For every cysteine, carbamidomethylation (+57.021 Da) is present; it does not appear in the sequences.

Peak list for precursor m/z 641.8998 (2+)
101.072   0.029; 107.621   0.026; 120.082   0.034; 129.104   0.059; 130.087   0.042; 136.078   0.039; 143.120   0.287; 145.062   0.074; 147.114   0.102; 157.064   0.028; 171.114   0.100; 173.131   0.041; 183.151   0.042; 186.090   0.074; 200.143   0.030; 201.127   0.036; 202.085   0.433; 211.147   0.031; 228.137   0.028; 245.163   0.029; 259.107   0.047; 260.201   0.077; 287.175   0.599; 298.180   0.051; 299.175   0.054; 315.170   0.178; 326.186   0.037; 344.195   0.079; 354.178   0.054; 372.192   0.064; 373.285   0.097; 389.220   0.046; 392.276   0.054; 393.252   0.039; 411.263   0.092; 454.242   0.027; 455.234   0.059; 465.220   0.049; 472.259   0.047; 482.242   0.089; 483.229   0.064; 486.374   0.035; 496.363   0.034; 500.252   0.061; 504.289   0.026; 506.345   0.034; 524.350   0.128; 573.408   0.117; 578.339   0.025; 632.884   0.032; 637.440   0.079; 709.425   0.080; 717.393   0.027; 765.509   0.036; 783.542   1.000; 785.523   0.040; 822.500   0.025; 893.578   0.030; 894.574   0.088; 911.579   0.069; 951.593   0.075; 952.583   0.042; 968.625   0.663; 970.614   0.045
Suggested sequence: NSLEKILPQLK (0.75); else another sequence or form (0.25)
Neutral mass: 1281.785 Da
Fragment matches: Imm-Q at 101.072, y1-18 at 129.104, y1-17 at 130.087, y1 at 147.114, b2 at 202.085, y2 at 260.201, a3 at 287.175, b3 at 315.170, y8-17 at 951.593, y8 at 968.625

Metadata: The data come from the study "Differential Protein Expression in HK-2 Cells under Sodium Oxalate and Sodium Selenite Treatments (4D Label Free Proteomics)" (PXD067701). Sample: Homo sapiens. Recorded for this sample: strain: HK-2; material: cells. Protease: trypsin. MS instrument: Q Exactive | fragmentation: HCD.